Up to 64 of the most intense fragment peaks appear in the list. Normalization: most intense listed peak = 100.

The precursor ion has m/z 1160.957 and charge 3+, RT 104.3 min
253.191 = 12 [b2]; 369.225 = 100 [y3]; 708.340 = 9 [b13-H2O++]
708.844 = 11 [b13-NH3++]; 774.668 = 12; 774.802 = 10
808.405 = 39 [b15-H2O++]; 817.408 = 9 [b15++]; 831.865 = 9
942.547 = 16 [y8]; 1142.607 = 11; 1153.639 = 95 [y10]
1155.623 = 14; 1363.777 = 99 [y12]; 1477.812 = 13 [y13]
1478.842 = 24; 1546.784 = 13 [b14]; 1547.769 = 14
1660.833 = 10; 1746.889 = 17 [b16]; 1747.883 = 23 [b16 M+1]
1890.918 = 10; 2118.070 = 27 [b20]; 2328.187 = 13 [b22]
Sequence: [Delta:H(2)C(2)]-LLEGEETRFSTSGLSISGLNPLPNPSYLLPPR
Posterior probability: 30%

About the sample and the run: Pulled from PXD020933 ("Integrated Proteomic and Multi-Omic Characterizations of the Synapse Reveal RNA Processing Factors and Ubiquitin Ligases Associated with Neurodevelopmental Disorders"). Species listed for the study: Homo sapiens and Mus musculus. Recorded for this sample: strain: hiPSC-derived induced neurons; material: induced neurons; time: 3 weeks; extract: postsynaptic density fraction. Proteolysis was carried out with trypsin. Instrument: Q Exactive; fragmentation: HCD.